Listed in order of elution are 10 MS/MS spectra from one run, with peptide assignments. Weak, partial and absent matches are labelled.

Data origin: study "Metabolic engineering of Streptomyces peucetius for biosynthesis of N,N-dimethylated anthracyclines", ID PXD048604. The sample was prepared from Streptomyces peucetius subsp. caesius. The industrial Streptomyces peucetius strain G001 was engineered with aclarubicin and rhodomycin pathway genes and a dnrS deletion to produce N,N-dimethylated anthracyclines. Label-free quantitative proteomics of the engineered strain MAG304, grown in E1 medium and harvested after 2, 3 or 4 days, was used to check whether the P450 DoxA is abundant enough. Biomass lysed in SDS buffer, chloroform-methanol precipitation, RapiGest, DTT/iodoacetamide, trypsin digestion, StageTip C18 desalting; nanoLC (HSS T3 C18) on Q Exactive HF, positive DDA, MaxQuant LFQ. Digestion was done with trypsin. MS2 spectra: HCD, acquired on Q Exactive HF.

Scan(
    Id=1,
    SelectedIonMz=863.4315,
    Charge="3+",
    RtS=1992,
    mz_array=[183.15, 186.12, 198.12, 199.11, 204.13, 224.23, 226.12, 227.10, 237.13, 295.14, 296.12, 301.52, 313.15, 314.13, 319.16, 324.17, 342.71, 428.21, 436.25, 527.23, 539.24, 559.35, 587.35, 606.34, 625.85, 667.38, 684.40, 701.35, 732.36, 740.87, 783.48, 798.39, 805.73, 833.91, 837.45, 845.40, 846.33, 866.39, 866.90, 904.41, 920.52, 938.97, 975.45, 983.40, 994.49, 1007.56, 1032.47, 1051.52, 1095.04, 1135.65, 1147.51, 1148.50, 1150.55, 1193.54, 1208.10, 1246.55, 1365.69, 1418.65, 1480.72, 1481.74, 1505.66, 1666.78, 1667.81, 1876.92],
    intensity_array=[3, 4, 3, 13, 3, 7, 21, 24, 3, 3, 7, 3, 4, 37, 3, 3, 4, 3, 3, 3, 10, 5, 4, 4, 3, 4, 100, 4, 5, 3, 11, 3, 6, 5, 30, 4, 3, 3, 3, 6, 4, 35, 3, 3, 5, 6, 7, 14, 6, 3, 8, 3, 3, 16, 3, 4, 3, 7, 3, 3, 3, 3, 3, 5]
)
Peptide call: TAPESPQPIADDDDKSHVPPLTTR at M+1 (confident, 99%)
PTMs: none
Elemental formula: C110H175N31O41
Bond coverage: 15 of 23
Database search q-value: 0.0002
Peaks accounted for: 587.35 -> y5 | 684.40 -> y6 | 342.71 -> y6++ | 783.48 -> y7 | 920.52 -> y8 | 1007.56 -> y9 | 1135.65 -> y10 | 625.85 -> y11++ | 1365.69 -> y12 | 1480.72 -> y13 | 740.87 -> y13++ | 798.39 -> y14++ | 1666.78 -> y15 | 833.91 -> y15++ | 1876.92 -> y17 | 938.97 -> y17++ | 1051.52 -> y19++ | 1095.04 -> y20++ | 1208.10 -> y22++ | 805.73 -> y22+++ | 667.38 -> y6-NH3 | 732.36 -> y13-NH3++ | 994.49 -> y18-NH3++ | 1150.55 -> y21-H2O++ | 198.12 -> PQ-CO internal | 199.11 -> PE-CO internal | 226.12 -> PQ internal | 227.10 -> PE internal | 237.13 -> HV internal | 295.14 -> SPQ-H2O internal | 296.12 -> PES-H2O internal | 313.15 -> SPQ internal | 314.13 -> PES internal | 324.17 -> SHV internal | 436.25 -> PQPI internal | 539.24 -> PESPQ internal

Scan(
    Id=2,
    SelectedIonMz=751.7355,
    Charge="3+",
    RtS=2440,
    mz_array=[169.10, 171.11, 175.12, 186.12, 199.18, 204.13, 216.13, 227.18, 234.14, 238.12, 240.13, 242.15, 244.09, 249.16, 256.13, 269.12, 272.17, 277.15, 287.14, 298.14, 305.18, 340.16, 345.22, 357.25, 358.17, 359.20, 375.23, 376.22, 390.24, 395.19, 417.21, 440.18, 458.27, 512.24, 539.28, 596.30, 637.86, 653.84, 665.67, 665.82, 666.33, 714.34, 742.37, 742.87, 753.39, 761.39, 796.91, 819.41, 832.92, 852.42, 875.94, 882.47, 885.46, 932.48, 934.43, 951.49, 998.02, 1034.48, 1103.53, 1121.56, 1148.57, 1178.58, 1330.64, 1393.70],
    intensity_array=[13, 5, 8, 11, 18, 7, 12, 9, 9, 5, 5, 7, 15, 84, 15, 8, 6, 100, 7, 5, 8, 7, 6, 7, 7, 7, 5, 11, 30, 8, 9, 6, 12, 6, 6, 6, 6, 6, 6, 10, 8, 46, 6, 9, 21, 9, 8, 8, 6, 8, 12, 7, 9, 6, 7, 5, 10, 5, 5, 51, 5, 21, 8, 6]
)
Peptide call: YLLISAAGASK(+57.02)PTAGNAAYAASK (leaning, 75%)
Peaks accounted for: 234.14 -> y2 | 305.18 -> y3 | 376.22 -> y4 | 539.28 -> y5 | 852.42 -> y9 | 1121.56 -> y12 | 653.84 -> y13++ | 1393.70 -> y14 | 761.39 -> y16++ | 796.91 -> y17++ | 875.94 -> y19++ | 932.48 -> y20++ | 277.15 -> b2 | 390.24 -> b3 | 216.13 -> y2-H2O | 1103.53 -> y12-H2O | 249.16 -> a2 | 199.18 -> LL-CO internal | 227.18 -> LL internal | 287.14 -> SAAG internal

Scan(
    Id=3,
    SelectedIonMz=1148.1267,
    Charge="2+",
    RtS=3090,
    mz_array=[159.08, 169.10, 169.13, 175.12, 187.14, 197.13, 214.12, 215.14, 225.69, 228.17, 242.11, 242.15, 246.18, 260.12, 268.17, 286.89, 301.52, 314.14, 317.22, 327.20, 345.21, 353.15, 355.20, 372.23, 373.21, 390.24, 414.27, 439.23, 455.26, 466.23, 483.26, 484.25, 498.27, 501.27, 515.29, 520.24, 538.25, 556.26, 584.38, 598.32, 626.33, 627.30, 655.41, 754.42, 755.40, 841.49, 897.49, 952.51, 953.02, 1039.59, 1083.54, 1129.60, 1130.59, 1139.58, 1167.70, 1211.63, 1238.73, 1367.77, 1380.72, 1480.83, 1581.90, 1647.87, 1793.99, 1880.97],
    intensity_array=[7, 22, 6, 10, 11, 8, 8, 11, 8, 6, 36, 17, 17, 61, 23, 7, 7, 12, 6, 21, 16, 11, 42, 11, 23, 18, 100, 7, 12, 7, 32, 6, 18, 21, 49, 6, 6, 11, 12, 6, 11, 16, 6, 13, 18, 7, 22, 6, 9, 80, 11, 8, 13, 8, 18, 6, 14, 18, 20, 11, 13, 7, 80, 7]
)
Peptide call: TGTLQPDTLEAKPTWAGLPAVK at M+1 (confident, 99%)
PTMs: none
Elemental formula: C104H168N26O32
Bond coverage: 16 of 21
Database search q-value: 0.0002
Peaks accounted for: 246.18 -> y2 | 317.22 -> y3 | 414.27 -> y4 | 584.38 -> y6 | 655.41 -> y7 | 841.49 -> y8 | 1039.59 -> y10 | 1167.70 -> y11 | 1238.73 -> y12 | 1367.77 -> y13 | 1581.90 -> y15 | 1793.99 -> y17 | 897.49 -> y17++ | 159.08 -> b2 | 260.12 -> b3 | 373.21 -> b4 | 501.27 -> b5 | 598.32 -> b6 | 1880.97 -> b18 | 228.17 -> y2-H2O | 952.51 -> y18-H2O++ | 953.02 -> y18-NH3++ | 242.11 -> b3-H2O | 355.20 -> b4-H2O | 483.26 -> b5-H2O | 345.21 -> a4 | 169.10 -> PA internal | 187.14 -> TL-CO internal | 197.13 -> TL-H2O internal | 215.14 -> TL internal | 268.17 -> GLP internal | 314.14 -> PDT internal | 327.20 -> KPT internal | 556.26 -> PDTLE internal | 626.33 -> PTWAGL internal | 627.30 -> PDTLEA internal

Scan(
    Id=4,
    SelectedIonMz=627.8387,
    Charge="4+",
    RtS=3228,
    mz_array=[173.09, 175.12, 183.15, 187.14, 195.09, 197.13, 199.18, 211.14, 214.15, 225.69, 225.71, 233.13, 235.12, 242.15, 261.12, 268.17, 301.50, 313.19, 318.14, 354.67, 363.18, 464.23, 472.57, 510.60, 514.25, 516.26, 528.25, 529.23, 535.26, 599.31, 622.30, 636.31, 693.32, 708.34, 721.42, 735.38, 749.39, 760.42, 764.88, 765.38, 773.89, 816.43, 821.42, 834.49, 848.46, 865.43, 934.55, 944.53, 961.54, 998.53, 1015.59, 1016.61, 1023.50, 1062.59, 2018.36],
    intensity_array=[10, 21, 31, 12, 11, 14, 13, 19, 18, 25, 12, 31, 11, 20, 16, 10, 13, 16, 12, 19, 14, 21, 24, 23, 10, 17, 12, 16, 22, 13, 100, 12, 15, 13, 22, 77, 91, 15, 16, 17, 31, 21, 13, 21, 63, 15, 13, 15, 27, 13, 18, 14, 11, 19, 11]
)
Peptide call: LPYGPVGHVAYGPHTLLLSATMGR at M+1 (fairly confident, 90%)
PTMs: none
Elemental formula: C115H179N31O30S
Bond coverage: 12 of 23
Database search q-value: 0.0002
Peaks accounted for: 175.12 -> y1 | 363.18 -> y3 | 464.23 -> y4 | 535.26 -> y5 | 622.30 -> y6 | 735.38 -> y7 | 848.46 -> y8 | 961.54 -> y9 | 1062.59 -> y10 | 599.31 -> y23++++ | 211.14 -> b2 | 821.42 -> b8 | 773.89 -> b15++ | 516.26 -> b15+++ | 944.53 -> y9-NH3 | 764.88 -> b15-H2O++ | 183.15 -> a2 | 173.09 -> AT internal | 195.09 -> GH internal | 197.13 -> PV internal | 233.13 -> PY-CO internal | 235.12 -> PH internal | 261.12 -> PY internal | 318.14 -> PYG internal | 765.38 -> b15-H2O++ isotope

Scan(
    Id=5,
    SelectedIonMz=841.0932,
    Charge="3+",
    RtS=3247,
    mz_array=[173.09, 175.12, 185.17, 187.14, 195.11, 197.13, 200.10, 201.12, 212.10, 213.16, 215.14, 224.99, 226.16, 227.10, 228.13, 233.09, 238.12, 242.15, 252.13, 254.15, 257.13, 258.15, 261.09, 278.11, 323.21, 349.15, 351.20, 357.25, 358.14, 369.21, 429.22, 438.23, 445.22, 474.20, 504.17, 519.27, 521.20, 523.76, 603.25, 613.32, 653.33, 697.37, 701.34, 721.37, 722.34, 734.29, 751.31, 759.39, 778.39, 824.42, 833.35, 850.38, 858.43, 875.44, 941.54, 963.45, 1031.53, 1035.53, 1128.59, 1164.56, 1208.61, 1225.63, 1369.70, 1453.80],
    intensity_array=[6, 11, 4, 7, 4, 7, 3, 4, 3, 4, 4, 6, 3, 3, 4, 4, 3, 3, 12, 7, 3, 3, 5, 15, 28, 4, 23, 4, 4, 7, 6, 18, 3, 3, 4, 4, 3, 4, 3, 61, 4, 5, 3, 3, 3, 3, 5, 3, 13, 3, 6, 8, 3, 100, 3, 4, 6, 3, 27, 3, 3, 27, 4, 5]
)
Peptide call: YNAGDVMIITAGSPPGVPGTTNMVR at M+3 (confident, 99%)
PTMs: none
Elemental formula: C108H176N30O35S2
Bond coverage: 13 of 24
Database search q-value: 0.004
Peaks accounted for: 175.12 -> y1 | 519.27 -> y4 | 721.37 -> y6 | 778.39 -> y7 | 875.44 -> y8 | 438.23 -> y8++ | 1031.53 -> y10 | 1128.59 -> y11 | 1225.63 -> y12 | 613.32 -> y12++ | 1369.70 -> y14 | 278.11 -> b2 | 349.15 -> b3 | 521.20 -> b5 | 751.31 -> b7 | 429.22 -> y8-H2O++ | 1208.61 -> y12-NH3 | 261.09 -> b2-NH3 | 504.17 -> b5-NH3 | 734.29 -> b7-NH3 | 173.09 -> TA internal | 187.14 -> IT-CO internal | 195.11 -> PP internal | 197.13 -> VP internal | 215.14 -> IT internal | 252.13 -> PPG internal | 254.15 -> PGV internal | 351.20 -> PPGV internal | 358.14 -> NAGD internal

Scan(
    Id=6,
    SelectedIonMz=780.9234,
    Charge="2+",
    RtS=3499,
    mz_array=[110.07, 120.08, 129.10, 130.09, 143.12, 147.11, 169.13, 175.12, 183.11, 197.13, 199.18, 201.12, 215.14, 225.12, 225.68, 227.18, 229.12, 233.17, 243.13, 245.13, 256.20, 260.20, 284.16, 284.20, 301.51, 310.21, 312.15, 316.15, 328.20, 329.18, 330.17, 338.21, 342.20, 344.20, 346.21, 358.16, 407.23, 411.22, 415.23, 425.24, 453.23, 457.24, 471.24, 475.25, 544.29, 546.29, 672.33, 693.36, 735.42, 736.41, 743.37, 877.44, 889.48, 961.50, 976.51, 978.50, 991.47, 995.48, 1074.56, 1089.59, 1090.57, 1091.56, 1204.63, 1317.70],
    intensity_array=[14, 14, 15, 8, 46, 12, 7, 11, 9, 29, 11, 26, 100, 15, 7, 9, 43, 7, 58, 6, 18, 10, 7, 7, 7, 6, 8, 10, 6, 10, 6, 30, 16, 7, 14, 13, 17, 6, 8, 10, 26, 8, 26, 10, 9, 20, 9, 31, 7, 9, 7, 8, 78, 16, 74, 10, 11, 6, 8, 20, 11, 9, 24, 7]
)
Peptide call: ELLDISPVFAEQAK at M+1 (confident, 99%)
PTMs: none
Elemental formula: C71H114N16O23
Bond coverage: 10 of 13
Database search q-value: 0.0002
Peaks accounted for: 147.11 -> y1 | 346.21 -> y3 | 475.25 -> y4 | 546.29 -> y5 | 693.36 -> y6 | 889.48 -> y8 | 976.51 -> y9 | 1089.59 -> y10 | 1204.63 -> y11 | 1317.70 -> y12 | 243.13 -> b2 | 471.24 -> b4 | 129.10 -> y1-H2O | 130.09 -> y1-NH3 | 201.12 -> y2-NH3 | 328.20 -> y3-H2O | 329.18 -> y3-NH3 | 457.24 -> y4-H2O | 225.12 -> b2-H2O | 338.21 -> b3-H2O | 453.23 -> b4-H2O | 215.14 -> a2 | 169.13 -> PV-CO internal | 197.13 -> PV internal | 199.18 -> LL-CO internal | 227.18 -> LL internal | 229.12 -> LD internal | 284.16 -> SPV internal | 316.15 -> DIS internal | 342.20 -> LLD internal | 344.20 -> PVF internal | 415.23 -> PVFA internal | 672.33 -> PVFAEQ internal | 120.08 -> immonium F

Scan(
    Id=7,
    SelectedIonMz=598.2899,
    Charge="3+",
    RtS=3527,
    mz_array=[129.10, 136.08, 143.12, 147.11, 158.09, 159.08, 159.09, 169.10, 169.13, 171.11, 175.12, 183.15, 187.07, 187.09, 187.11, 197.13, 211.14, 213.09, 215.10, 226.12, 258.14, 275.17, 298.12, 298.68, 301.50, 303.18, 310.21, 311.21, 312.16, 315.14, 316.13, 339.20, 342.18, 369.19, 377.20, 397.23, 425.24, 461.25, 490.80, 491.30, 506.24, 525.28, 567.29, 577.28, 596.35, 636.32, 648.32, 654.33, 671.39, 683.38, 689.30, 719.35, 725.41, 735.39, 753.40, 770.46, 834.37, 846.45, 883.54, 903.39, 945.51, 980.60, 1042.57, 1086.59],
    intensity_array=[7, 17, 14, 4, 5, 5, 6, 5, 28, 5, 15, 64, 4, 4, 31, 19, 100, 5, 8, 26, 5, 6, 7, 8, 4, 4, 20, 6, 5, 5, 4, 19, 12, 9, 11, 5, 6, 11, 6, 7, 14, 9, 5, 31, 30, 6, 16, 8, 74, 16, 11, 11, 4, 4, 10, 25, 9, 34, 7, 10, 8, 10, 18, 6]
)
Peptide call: AVPLMMTDVDAAAEMAR at M+1 (fairly confident, 90%)
PTMs: none
Elemental formula: C74H126N20O25S3
Bond coverage: 7 of 16
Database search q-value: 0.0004
Peaks accounted for: 175.12 -> y1 | 377.20 -> y3 | 506.24 -> y4 | 577.28 -> y5 | 648.32 -> y6 | 719.35 -> y7 | 171.11 -> b2 | 158.09 -> y1-NH3 | 143.12 -> a2

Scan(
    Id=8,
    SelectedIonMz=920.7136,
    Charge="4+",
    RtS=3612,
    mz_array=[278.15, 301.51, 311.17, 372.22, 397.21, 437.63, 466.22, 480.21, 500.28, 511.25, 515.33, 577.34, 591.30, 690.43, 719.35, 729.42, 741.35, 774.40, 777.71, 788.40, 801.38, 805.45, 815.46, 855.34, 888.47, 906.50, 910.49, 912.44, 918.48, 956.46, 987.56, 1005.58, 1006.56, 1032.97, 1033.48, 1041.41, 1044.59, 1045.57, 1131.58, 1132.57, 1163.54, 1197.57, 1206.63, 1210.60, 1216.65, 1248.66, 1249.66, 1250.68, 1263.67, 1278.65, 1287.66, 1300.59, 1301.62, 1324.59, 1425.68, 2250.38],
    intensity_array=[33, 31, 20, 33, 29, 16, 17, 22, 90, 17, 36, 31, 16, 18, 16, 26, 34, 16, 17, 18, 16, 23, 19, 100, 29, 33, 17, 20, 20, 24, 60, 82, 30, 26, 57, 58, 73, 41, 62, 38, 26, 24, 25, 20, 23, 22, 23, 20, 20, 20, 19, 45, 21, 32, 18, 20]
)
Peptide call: VVLAGHIDTVPIADNVPSRLDGN(+0.98)GILWGC(+57.02)GTSDMK at M+1 (fairly confident, 85%)
PTMs: deamidation on N23 and carbamidomethylation on C29
Elemental formula: C159H256N44O52S2
Bond coverage: 12 of 34
Peaks accounted for: 278.15 -> y2 | 480.21 -> y4 | 855.34 -> y8 | 1041.41 -> y9 | 1324.59 -> y12 | 1032.97 -> y19++ | 577.34 -> b6 | 690.43 -> b7 | 805.45 -> b8 | 906.50 -> b9 | 1005.58 -> b10 | 1206.63 -> b24++ | 987.56 -> b10-H2O | 311.17 -> NVP internal | 397.21 -> PIAD internal | 511.25 -> PIADN internal | 1033.48 -> y19++ isotope

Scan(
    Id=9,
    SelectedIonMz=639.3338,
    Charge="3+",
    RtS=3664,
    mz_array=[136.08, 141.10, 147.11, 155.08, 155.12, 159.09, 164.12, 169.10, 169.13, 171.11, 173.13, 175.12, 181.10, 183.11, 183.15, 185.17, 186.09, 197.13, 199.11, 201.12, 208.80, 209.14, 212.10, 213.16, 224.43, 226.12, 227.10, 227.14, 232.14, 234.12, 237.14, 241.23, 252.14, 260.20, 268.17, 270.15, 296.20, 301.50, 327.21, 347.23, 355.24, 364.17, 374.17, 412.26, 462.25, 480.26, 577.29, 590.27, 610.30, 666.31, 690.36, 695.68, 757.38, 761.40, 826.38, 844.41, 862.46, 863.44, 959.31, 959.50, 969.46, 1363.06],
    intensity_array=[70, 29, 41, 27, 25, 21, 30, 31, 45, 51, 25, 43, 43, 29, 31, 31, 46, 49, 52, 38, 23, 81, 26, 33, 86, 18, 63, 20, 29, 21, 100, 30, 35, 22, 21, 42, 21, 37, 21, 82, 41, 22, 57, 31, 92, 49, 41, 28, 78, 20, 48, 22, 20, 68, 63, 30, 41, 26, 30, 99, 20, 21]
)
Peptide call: HVPEFFSLPTAIDN(+0.98)SLK (confident, 99%)
PTMs: deamidation on N14
Elemental formula: C89H134N20O27
Bond coverage: 13 of 16
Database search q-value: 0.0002
Peaks accounted for: 147.11 -> y1 | 260.20 -> y2 | 347.23 -> y3 | 462.25 -> y4 | 577.29 -> y5 | 690.36 -> y6 | 761.40 -> y7 | 862.46 -> y8 | 959.50 -> y9 | 480.26 -> y9++ | 237.14 -> b2 | 610.30 -> b5 | 757.38 -> b6 | 844.41 -> b7 | 826.38 -> b7-H2O | 209.14 -> a2 | 252.14 -> PTA-H2O internal | 270.15 -> PTA internal | 374.17 -> PEF internal

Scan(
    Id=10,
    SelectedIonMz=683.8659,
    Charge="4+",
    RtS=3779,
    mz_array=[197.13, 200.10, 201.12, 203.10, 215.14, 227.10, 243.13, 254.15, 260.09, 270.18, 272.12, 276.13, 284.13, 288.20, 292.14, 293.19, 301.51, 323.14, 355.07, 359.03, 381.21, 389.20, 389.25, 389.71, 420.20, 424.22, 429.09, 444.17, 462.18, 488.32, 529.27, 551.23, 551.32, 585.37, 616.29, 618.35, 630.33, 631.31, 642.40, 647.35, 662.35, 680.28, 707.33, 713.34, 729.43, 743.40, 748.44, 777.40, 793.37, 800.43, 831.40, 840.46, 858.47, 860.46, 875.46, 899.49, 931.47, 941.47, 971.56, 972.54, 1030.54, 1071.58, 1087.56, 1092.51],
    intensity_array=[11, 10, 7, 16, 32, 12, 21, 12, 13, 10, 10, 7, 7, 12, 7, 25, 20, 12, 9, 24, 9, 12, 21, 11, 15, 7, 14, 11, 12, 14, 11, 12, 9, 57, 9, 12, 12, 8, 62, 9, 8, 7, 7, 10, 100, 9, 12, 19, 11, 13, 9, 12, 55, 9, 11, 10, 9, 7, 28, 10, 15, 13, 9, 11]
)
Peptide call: TTSGDIGVMPGHQPLLGVLESGPVTIR at M+1 (tentative, 50%) / TTSGDIGVMPGHQ(+0.98)PLLGVLESGPVTIR (tentative, 40%)
The extra dalton could be deamidation or an isotope peak.
Peaks accounted for (top candidate): 288.20 -> y2 | 389.25 -> y3 | 488.32 -> y4 | 585.37 -> y5 | 293.19 -> y5++ | 642.40 -> y6 | 729.43 -> y7 | 858.47 -> y8 | 971.56 -> y9 | 203.10 -> b2 | 462.18 -> b5 | 840.46 -> y8-H2O | 272.12 -> b3-H2O | 444.17 -> b5-H2O | 713.34 -> b8-H2O | 197.13 -> PV internal | 201.12 -> VT internal | 215.14 -> TI internal | 243.13 -> LE internal | 254.15 -> GPV internal | 260.09 -> SGD internal | 270.18 -> IGV internal | 292.14 -> PGH internal | 420.20 -> PGHQ internal